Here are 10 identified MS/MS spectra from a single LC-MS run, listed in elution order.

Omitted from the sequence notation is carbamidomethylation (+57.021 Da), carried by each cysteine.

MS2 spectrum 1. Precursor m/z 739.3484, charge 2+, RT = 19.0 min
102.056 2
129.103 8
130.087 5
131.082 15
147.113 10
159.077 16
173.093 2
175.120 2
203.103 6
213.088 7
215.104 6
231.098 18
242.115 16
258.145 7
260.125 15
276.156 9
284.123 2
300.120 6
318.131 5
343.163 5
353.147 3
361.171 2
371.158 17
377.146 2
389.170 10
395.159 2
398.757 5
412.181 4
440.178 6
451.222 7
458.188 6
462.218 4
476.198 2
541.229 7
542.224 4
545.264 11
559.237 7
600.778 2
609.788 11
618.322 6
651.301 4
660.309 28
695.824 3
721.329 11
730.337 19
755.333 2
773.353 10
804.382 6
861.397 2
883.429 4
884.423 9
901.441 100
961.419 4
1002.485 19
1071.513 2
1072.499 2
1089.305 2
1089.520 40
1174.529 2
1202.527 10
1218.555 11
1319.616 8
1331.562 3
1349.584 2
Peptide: SATESTPGERGEEK (99%)
Modified residues: none; From protein: Chromodomain-helicase-DNA-binding protein 3 (CHD3, Q12873); Protein positions: 1641-1654; Taxon: Homo sapiens
Matched peaks: y8 = 901.441 | y10 = 1089.520 | y12 2+ = 660.309 | y9 = 1002.485 | p-H2O 2+ = 730.337 | int TE = 231.098 | b4-H2O = 371.158 | b2 = 159.077 | b3-H2O = 242.115 | a2 = 131.082 | b3 = 260.125 | y11 2+ = 609.788 | y10 2+ = 545.264 | y11 = 1218.555 | y1 = 147.113 | b4 = 389.170 | b12 = 1202.527 | y2 = 276.156 | y8-NH3 = 884.423 | y1-H2O = 129.103 | y12 = 1319.616 | b6-H2O = 559.237 | y8 2+ = 451.222 | y2-H2O = 258.145 | int TE-H2O = 213.088 | y7 = 804.382 | y5 = 618.322 | int TE-CO = 203.103 | b5-H2O = 458.188 | int TES-H2O = 300.120 | int TES = 318.131 | int STPG = 343.163 | y1-NH3 = 130.087 | y8-H2O = 883.429 | y4 = 462.218 | y12-H2O 2+ = 651.301 | y13 2+ = 695.824 | b13 = 1331.562 | b5 = 476.198 | y10-H2O = 1071.513 | int AT = 173.093 | imm E = 102.056 | a12 = 1174.529 | y10-NH3 = 1072.499 | a4 = 361.171 | int PGE = 284.123 | y11-H2O 2+ = 600.778

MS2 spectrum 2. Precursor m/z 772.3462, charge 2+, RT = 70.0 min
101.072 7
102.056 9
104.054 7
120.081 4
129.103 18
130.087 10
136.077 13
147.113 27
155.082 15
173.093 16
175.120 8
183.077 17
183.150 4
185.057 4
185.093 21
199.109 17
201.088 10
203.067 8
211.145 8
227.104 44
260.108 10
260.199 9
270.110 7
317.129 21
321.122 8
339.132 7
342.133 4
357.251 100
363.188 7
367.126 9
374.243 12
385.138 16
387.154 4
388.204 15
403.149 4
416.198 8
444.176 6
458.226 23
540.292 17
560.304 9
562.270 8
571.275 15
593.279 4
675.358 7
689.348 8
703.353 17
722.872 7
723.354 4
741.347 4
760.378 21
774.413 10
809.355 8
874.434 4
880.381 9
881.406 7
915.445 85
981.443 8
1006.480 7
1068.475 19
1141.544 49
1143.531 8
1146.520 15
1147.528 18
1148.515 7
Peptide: EASDPQ[+0.9840]PEEADGGLK (99%)
Modified residues: deamidation on Q6; From protein: F-actin-capping protein subunit alpha-1 (CAPZA1, P52907); Protein positions: 104-118; Taxon: Homo sapiens
Matched peaks: y9 = 915.445 | y11 = 1141.544 | y1 = 147.113 | y9 2+ = 458.226 | y1-H2O = 129.103 | b2-H2O = 183.077 | a2 = 173.093 | b4-H2O = 385.138 | y11 2+ = 571.275 | y4 = 374.243 | b2 = 201.088 | y1-NH3 = 130.087 | a1 = 102.056 | y6 = 560.304 | y2 = 260.199 | y11-H2O 2+ = 562.270 | y7 = 689.348 | b3-H2O = 270.110 | b4 = 403.149 | int DPQ[+0.9840] = 342.133
Probable second peptide in the scan: RTGGPAYGPSSDVSTASETESEK, charge 3, m/z 771.69; its peaks: y3 = 363.188 | b6 = 540.292 | y5 = 593.279 | b7 = 703.353 | b8 = 760.378 | y7 = 809.355 | y9 = 981.443 | y10 = 1068.475 | b12 = 1146.520

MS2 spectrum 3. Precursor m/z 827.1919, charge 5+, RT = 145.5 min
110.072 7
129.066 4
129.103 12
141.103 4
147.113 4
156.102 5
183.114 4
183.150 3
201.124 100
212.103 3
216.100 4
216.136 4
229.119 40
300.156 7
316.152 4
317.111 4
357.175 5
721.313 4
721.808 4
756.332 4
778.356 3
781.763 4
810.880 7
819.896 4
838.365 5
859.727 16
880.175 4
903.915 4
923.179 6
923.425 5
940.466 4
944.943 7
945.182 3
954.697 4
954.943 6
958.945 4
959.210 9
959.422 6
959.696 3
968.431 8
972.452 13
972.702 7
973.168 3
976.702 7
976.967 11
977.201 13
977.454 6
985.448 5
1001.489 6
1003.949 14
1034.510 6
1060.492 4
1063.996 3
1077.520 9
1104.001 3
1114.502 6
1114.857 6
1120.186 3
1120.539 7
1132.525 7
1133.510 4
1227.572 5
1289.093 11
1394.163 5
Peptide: DIAGSGDGTQEVSKPLPSEGSLAEADHTAHEEMEAHTTVK (90%)
Modified residues: none; From protein: SAFB-like transcription modulator (SLTM, Q9NWH9); Protein positions: 197-236; Taxon: Homo sapiens
Matched peaks: a2 = 201.124 | b2 = 229.119 | y24 3+ = 859.727 | y18 2+ = 1003.949 | y27 3+ = 972.452 | y1-H2O = 129.103 | y24 2+ = 1289.093 | y30 3+ = 1077.520 | y17 2+ = 968.431 | b3 = 300.156 | y21 2+ = 1132.525 | imm H = 110.072 | y14 2+ = 810.880 | y17-H2O 2+ = 959.422 | b20-NH3 2+ = 954.943 | y29 3+ = 1034.510 | y28 3+ = 1001.489 | y26 2+ = 1394.163 | b4 = 357.175 | y16 2+ = 903.915 | int SK = 216.136 | int AG = 129.066 | y19 2+ = 1060.492 | int AGS = 216.100 | y1 = 147.113 | int GSGD = 317.111 | int EVS = 316.152 | y31 3+ = 1120.186 | y20 2+ = 1104.001

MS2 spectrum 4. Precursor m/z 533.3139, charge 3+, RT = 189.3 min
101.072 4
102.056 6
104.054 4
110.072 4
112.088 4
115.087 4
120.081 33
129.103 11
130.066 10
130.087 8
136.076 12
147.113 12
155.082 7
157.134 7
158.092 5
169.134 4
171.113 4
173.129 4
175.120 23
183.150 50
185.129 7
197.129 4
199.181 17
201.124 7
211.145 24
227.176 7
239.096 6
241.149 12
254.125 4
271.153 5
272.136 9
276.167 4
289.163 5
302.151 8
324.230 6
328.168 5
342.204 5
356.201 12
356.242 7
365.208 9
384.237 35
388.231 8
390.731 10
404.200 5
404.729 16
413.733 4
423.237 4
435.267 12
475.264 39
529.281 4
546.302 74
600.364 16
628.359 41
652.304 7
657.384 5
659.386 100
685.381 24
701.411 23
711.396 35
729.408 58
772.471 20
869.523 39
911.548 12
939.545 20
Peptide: RNLPFTPILASVNR (99%)
Modified residues: none; From protein: Choline transporter-like protein 1 (SLC44A1, Q8WWI5); Protein positions: 421-434; Taxon: Homo sapiens
Matched peaks: y6 = 659.386 | y5 = 546.302 | b6 = 729.408 | int LP-CO = 183.150 | b5 = 628.359 | y4 = 475.264 | y8 = 869.523 | b6-H2O = 711.396 | b3 = 384.237 | imm F = 120.081 | int LP = 211.145 | a6 = 701.411 | y1 = 175.120 | y7 = 772.471 | b8 = 939.545 | int IL-CO = 199.181 | a5 = 600.364 | b7-H2O 2+ = 404.729 | b6-H2O 2+ = 356.201 | y8 2+ = 435.267 | a8 = 911.548 | b4 2+ = 241.149 | y2-NH3 = 272.136 | b6 2+ = 365.208 | y3 = 388.231 | a3 = 356.242 | int IL = 227.176 | int LA-CO = 157.134 | int LA = 185.129 | int PIL = 324.230 | y2 = 289.163 | b2 = 271.153 | y1-NH3 = 158.092 | imm R-NH3 = 112.088 | b2-NH3 = 254.125 | y5-NH3 = 529.281 | b7 2+ = 413.733

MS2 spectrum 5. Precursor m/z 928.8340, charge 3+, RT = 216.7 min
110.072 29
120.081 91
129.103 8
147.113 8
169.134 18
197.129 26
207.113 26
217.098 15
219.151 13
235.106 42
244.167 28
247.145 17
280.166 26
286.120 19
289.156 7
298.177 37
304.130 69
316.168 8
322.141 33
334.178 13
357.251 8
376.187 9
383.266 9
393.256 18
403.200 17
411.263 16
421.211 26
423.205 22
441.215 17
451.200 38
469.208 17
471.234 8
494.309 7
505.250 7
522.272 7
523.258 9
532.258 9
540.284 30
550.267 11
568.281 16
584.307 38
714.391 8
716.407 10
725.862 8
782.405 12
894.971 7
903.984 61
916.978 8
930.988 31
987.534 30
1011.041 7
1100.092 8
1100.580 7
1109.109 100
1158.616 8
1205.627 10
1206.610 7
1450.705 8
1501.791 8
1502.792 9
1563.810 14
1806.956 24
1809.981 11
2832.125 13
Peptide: FSSFVPVTIPHATTANTSVLGYHIPK (90%)
Modified residues: none; From protein: Cytochrome P450 1B1 (CYP1B1, Q16678); Protein positions: 391-416; Taxon: Homo sapiens
Matched peaks: y21 2+ = 1109.109 | imm F = 120.081 | b3-H2O = 304.130 | y17 2+ = 903.984 | b2 = 235.106 | b4-H2O = 451.200 | int PVT = 298.177 | b3 = 322.141 | a5 = 540.284 | imm H = 110.072 | y2 = 244.167 | int SSFV = 421.211 | a2 = 207.113 | int VP = 197.129 | int PVT-H2O = 280.166 | y17 = 1806.956 | int VP-CO = 169.134 | int FV = 247.145 | b4 = 469.208 | a4 = 441.215 | b5 = 568.281 | int PVTI = 411.263 | b2-H2O = 217.098 | int SFV = 334.178 | int FV-CO = 219.151 | b5-H2O = 550.267 | b23-H2O 2+ = 1205.627 | y14 iso1 = 1502.792 | y3 = 357.251 | y14 = 1501.791 | int LGYH = 471.234 | y21-H2O 2+ = 1100.092 | y6 = 714.391 | int SFV-H2O = 316.168 | y1-H2O = 129.103 | y1 = 147.113 | y17-H2O 2+ = 894.971 | y21-NH3 2+ = 1100.580 | y19 2+ = 1011.041 | y4 = 494.309

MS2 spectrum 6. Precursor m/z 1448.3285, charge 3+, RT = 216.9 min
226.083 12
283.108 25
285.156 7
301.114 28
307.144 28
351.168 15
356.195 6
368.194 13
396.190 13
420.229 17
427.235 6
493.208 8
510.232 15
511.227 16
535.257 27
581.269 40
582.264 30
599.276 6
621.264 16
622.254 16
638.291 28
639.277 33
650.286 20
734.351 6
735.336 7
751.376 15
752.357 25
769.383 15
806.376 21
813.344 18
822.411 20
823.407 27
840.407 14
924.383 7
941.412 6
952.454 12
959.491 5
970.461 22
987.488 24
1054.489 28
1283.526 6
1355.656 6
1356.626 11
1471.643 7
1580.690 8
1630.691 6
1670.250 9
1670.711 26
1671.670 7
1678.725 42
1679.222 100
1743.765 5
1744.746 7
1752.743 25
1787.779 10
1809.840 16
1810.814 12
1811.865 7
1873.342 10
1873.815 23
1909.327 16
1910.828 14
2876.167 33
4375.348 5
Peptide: ENGLNAGLAFPTGCSLNNCAAHYTPNAGDTTVLQYDDICK (90%)
Modified residues: only the fixed ones; From protein: Methionine aminopeptidase 2 (METAP2, P50579); Protein positions: 210-249; Taxon: Homo sapiens
Matched peaks: y30 2+ iso1 = 1679.222 | y30 2+ = 1678.725 | b6-H2O = 581.269 | b7-NH3 = 639.277 | y2 = 307.144 | y8 = 1054.489 | b3 = 301.114 | b7-H2O = 638.291 | b9-NH3 = 823.407 | y4 = 535.257 | b8-NH3 = 752.357 | b3-H2O = 283.108 | b10 = 987.488 | b10-NH3 = 970.461 | y5 = 650.286 | b9-H2O = 822.411 | y6 = 813.344 | y3 = 420.229 | y16 = 1809.840 | b8-H2O = 751.376 | b5-H2O = 510.232 | b8 = 769.383 | b9 = 840.407 | b4-H2O = 396.190 | b2-H2O = 226.083 | y32 2+ = 1787.779 | y30-NH3 2+ = 1670.250 | b15-H2O = 1471.643 | y7-NH3 = 924.383 | int NGL = 285.156 | b6 = 599.276 | y7 = 941.412 | y11 = 1355.656 | int GLNA = 356.195 | y31-NH3 2+ = 1743.765 | a10 = 959.491

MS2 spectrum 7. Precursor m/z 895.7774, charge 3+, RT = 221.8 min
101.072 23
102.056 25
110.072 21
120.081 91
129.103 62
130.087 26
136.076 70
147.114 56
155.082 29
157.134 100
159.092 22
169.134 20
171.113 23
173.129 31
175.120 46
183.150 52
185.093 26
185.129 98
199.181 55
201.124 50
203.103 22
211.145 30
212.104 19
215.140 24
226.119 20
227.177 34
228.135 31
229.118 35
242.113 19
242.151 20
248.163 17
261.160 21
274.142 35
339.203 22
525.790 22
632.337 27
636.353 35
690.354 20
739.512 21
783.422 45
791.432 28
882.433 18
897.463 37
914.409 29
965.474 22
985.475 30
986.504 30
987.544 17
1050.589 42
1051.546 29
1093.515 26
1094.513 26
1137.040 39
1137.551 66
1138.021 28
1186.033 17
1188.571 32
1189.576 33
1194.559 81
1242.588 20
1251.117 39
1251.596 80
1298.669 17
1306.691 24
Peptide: ALLDSSENCDRLSSSPGLFGAFSVR (90%)
Modified residues: only the fixed ones; From protein: Regulation of nuclear pre-mRNA domain-containing protein 2 (RPRD2, Q5VT52); Protein positions: 895-919; Taxon: Homo sapiens
Matched peaks: a2 = 157.134 | b2 = 185.129 | imm F = 120.081 | y22 2+ = 1194.559 | y21 2+ iso1 = 1137.551 | y1 = 175.120 | y7 = 783.422 | y10 = 1050.589 | y21 2+ = 1137.040 | y6 = 636.353 | y18 2+ = 985.475 | y20 2+ = 1093.515 | imm E = 102.056 | y10 2+ = 525.790 | y23-NH3 2+ = 1242.588 | int SPG = 242.113 | y22-NH3 2+ = 1186.033

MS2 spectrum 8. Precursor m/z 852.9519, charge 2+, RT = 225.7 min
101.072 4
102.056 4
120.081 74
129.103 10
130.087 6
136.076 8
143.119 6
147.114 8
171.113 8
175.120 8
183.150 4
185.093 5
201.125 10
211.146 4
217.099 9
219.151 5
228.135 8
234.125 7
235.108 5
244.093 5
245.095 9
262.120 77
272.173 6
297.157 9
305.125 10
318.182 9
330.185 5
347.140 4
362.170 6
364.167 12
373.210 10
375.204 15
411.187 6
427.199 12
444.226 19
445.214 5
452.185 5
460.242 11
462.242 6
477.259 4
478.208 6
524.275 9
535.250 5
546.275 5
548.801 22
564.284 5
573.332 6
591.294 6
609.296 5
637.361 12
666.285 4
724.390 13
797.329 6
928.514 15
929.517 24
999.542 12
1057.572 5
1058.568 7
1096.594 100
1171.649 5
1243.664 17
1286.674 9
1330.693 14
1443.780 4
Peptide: FNLSFPPSEIISPEK (99%)
Modified residues: none; From protein: Regulator of nonsense transcripts 2 (UPF2, Q9HAU5); Protein positions: 334-348; Taxon: Homo sapiens
Matched peaks: y10 = 1096.594 | b2 = 262.120 | imm F = 120.081 | y10 2+ = 548.801 | b4-H2O = 444.226 | y11 = 1243.664 | b3 = 375.204 | y12 = 1330.693 | int PPSEII = 637.361 | y9 = 999.542 | y4 = 460.242 | y3 = 373.210 | y1-H2O = 129.103 | int LS = 201.125 | b2-NH3 = 245.095 | int PPSEI = 524.275 | int SF-H2O = 217.099 | y1 = 147.114 | int NL = 228.135 | a2 = 234.125 | int PPSE = 411.187 | y5 = 573.332 | b5-H2O = 591.294 | y1-NH3 = 130.087 | b4 = 462.242 | b4-NH3 = 445.214 | int PS = 185.093 | int SF = 235.108 | y13 = 1443.780 | imm E = 102.056

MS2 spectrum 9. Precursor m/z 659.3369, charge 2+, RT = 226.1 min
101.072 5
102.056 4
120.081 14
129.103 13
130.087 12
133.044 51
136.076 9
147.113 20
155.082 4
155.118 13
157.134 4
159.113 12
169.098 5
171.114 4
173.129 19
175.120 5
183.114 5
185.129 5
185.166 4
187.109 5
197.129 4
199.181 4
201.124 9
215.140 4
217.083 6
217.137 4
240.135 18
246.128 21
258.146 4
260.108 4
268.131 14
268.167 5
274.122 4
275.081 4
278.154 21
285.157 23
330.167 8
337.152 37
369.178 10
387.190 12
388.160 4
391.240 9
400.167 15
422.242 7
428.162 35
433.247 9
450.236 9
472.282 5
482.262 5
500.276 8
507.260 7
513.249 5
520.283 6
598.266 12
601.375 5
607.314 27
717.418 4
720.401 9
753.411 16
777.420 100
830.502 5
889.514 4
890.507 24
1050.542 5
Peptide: [-17.0265]-QGVCIGLSEIMK (99%)
Modified residues: cyclisation to pyroglutamate on the N-terminus; From protein: Stalled ribosome sensor GCN1 (GCN1, Q92616); Protein positions: 1981-1992; Taxon: Homo sapiens
Matched peaks: y7 = 777.420 | imm C(cam) = 133.044 | b4 = 428.162 | y5 = 607.314 | y8 = 890.507 | y2 = 278.154 | int CI-CO = 246.128 | y1 = 147.113 | int LS-CO = 173.129 | a3 = 240.135 | a4 = 400.167 | b3 = 268.131 | y1-H2O = 129.103 | int GLSE = 387.190 | y1-NH3 = 130.087 | b6 = 598.266 | int LS = 201.124 | y3 = 391.240 | y6 = 720.401 | int LSE = 330.167 | y4 = 520.283 | int SE = 217.083 | imm Q = 101.072 | int LS-H2O = 183.114 | y9 = 1050.542 | imm E = 102.056 | int CI = 274.122 | int GLS = 258.146 | int IG = 171.114 | int VC = 260.108

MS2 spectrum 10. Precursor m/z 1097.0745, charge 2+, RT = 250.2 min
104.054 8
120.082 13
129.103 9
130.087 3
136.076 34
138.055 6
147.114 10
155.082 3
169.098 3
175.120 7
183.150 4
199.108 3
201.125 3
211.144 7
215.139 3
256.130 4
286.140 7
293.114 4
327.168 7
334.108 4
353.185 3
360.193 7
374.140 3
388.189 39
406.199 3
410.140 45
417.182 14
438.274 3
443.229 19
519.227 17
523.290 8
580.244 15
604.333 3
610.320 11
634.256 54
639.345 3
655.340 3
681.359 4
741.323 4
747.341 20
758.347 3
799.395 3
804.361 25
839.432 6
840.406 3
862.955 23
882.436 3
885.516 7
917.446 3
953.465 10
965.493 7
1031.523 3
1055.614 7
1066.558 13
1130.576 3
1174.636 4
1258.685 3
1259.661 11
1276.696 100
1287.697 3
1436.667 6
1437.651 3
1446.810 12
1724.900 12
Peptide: [-17.0265]-QIYMDLGIPILNSAASYNVK (99%)
Modified residues: cyclisation to pyroglutamate on the N-terminus; From protein: AT-rich interactive domain-containing protein 4A (ARID4A, P29374); Protein positions: 367-386; Taxon: Homo sapiens
Matched peaks: y12 = 1276.696 | b5 = 634.256 | int YMD = 410.140 | b3 = 388.189 | imm Y = 136.076 | b7 = 804.361 | b6 = 747.341 | b4 = 519.227 | int MDLG = 417.182 | y10 = 1066.558 | y14 = 1446.810 | y5 = 610.320 | y12-NH3 = 1259.661 | y9 = 953.465 | y1 = 147.114 | y1-H2O = 129.103 | imm M = 104.054 | y4 = 523.290 | int IP = 211.144 | a3 = 360.193 | int DLG = 286.140 | y8 = 839.432 | y6 = 681.359 | int IP-CO = 183.150 | b8 = 917.446 | int PILN = 438.274 | y12-H2O = 1258.685 | y1-NH3 = 130.087

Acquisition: Organism(s): Homo sapiens. Sample conditions: material: cell line; strain: A2780. Proteolysis was carried out with trypsin. Peptide fragmentation: HCD.